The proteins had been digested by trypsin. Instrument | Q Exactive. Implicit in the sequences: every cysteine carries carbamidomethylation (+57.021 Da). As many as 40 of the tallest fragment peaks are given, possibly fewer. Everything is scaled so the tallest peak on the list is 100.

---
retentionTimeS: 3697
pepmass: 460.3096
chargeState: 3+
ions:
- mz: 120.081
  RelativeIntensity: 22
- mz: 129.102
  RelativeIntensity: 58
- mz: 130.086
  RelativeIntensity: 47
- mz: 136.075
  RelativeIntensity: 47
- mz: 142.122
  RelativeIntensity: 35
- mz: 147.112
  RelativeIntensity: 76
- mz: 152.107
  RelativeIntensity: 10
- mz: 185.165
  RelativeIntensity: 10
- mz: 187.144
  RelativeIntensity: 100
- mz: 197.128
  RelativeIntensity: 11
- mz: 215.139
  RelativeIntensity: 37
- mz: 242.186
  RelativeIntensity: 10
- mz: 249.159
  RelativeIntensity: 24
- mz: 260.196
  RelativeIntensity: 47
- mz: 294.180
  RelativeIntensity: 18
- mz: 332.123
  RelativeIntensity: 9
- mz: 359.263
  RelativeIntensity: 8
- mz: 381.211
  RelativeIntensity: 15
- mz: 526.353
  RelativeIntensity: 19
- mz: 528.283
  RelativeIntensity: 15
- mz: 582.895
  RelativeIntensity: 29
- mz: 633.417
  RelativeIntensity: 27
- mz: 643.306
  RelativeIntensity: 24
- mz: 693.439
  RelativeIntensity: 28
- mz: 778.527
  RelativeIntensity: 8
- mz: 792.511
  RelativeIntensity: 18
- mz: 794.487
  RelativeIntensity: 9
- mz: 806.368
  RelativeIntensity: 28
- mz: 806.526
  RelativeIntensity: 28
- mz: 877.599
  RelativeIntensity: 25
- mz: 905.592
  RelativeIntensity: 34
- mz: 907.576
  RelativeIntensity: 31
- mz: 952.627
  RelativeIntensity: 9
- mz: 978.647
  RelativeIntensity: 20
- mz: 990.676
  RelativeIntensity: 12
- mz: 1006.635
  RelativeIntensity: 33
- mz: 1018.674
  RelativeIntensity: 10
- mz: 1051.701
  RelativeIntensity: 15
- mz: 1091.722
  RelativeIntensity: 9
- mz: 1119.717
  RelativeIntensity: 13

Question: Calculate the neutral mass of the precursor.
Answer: 1377.907 Da, i.e. (m/z − 1.00728) × 3.

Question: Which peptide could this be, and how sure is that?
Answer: ITIVNRPLLVLK
Probability: 99%
Runners-up: none close

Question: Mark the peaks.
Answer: 147.11 y1+, 260.20 y2+, 359.26 y3+, 952.63 y8+, 1051.70 y9+, 526.35 y9++, 582.90 y10++, 633.42 y11++, 215.14 b2+, 794.49 b7+, 907.58 b8+, 1119.72 b10+, 129.10 y1-H2O+, 130.09 y1-NH3+, 242.19 y2-H2O+, 197.13 b2-H2O+, 187.14 a2+, 1091.72 a10+

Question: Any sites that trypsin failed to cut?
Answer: No, none.

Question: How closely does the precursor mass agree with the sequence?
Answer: Error in ppm: -0.1 (calculated m/z 460.3097).